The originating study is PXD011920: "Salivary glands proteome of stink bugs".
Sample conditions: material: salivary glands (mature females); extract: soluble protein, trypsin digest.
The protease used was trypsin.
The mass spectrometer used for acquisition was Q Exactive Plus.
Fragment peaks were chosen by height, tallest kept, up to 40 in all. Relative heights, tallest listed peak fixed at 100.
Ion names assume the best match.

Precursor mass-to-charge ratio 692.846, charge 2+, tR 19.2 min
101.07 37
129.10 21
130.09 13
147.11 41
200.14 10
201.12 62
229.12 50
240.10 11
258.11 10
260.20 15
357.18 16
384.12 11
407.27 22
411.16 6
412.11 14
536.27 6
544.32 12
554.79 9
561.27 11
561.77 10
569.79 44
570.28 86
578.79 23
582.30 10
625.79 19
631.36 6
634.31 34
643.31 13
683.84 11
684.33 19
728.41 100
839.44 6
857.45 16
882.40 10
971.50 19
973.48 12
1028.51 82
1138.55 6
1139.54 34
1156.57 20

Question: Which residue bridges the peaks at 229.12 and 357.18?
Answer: That is a gap of 128.06, so it matches glutamine (Q) (residue mass 128.06).

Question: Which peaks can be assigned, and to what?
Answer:
* 147.11 = y1 +K
* 260.20 = y2 +L
* 407.27 = y3 +F
* 544.32 = y4 +H
* 631.36 = y5 +S
* 728.41 = y6 +P
* 857.45 = y7 +E
* 971.50 = y8 +N
* 1028.51 = y9 +G
* 1156.57 = y10 +Q
* 578.79 = y10^2
* 643.31 = y11^2 +E
* 229.12 = b2 +VE
* 357.18 = b3 +Q
* 129.10 = y1-H2O
* 130.09 = y1-NH3
* 839.44 = y7-H2O
* 1139.54 = y10-NH3
* 569.79 = y10-H2O^2
* 570.28 = y10-NH3^2
* 634.31 = y11-H2O^2
* 201.12 = a2
* 683.84 = prec-H2O^2
* 684.33 = prec-NH3^2
* 240.10 = internal EQ-H2O
* 258.11 = internal EQ
* 582.30 = internal PSHFL
* 101.07 = Q immonium

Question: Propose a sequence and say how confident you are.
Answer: VEQGNEPSHFLK, near certain, 99%

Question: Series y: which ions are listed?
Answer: y1, y2, y3, y4, y5, y6, y7, y8, y9, y10 and y11.

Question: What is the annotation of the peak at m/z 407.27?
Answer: Peak m/z 407.27 -> y3: the last 3 residues (FLK), charge 1+.

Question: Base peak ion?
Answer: The identity of the m/z 728.41 peak is y6: the last 6 residues (PSHFLK), charge 1+.

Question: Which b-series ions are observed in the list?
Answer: b2 and b3.